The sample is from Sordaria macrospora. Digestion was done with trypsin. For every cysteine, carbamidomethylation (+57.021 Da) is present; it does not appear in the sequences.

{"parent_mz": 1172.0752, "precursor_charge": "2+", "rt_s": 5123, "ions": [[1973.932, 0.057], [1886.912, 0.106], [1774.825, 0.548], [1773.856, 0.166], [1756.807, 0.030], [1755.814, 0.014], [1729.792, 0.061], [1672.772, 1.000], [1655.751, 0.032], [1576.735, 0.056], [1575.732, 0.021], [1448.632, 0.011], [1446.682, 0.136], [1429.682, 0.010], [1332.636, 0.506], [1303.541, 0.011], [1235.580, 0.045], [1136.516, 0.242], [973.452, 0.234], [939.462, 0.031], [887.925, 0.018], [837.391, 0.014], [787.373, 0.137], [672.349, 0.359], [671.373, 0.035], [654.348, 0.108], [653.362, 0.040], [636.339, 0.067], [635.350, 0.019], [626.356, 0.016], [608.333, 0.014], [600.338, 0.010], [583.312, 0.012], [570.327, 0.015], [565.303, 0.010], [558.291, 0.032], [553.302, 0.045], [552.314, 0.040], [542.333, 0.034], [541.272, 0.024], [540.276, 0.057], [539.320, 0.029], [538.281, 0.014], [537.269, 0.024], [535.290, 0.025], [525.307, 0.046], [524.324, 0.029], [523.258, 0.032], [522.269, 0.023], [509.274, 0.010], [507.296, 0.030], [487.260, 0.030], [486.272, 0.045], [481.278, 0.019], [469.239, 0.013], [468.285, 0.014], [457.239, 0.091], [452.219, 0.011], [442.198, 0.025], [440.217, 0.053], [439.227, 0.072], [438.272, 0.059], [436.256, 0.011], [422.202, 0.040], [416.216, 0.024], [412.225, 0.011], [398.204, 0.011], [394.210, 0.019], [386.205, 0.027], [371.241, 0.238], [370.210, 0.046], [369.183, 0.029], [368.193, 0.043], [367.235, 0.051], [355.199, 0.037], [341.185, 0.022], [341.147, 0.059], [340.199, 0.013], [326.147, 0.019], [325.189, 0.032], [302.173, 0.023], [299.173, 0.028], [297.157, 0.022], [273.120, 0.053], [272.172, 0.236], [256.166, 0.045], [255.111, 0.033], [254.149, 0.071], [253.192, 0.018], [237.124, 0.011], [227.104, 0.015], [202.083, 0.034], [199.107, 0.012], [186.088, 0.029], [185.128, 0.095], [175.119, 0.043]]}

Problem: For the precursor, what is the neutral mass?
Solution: Taking the proton mass 1.00728 off the m/z and then multiplying by 2 gives 2342.136 Da.

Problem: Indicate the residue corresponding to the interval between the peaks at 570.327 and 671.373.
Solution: They sit 101.046 apart, and that matches threonine (T) (residue mass 101.048).

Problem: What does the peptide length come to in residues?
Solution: It contains 20 residues.

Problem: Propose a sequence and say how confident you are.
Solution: {"ALANSITPENPVYWDWDVPR": "99%"}

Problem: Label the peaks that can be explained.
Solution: y1 175.12; b2 185.13; internal AN 186.09; internal TP 199.11; internal NS 202.08; internal PE 227.10; internal ANS-18 255.11; b3 256.17; y2 272.17; internal ANS 273.12; internal LAN 299.17; internal SIT 302.17; internal PEN 341.15; b4 370.21; y3 371.24; internal LANS 386.21; internal NSIT 416.22; b5-18 439.23; b5-17 440.22; b5 457.24; y4-17 469.24; y4 486.27; internal PENPV 537.27; a6 542.33; b6-18 552.31; b6-17 553.30; b6 570.33; b7-18 653.36; b7-17 654.35; b7 671.37; y5 672.35; y6 787.37; y7 973.45; y8 1136.52; y9 1235.58; y10 1332.64; y11 1446.68; y12 1575.73; y13-17 1655.75; y13 1672.77; y14-18 1755.81; y14-17 1756.81; y15 1886.91; y16 1973.93

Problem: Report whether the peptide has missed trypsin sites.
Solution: There are none.

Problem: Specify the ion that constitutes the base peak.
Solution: The ion y13 gives the peak at m/z 1672.772; it corresponds to the last 13 residues (PENPVYWDWDVPR), charge 1+.

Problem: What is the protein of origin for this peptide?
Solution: Isocitrate lyase (SMACR_05989, A0A8S8ZY88), residues 292 to 311.

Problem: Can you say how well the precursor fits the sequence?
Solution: Theoretical m/z = 1172.0738, thus error = +1.2 ppm.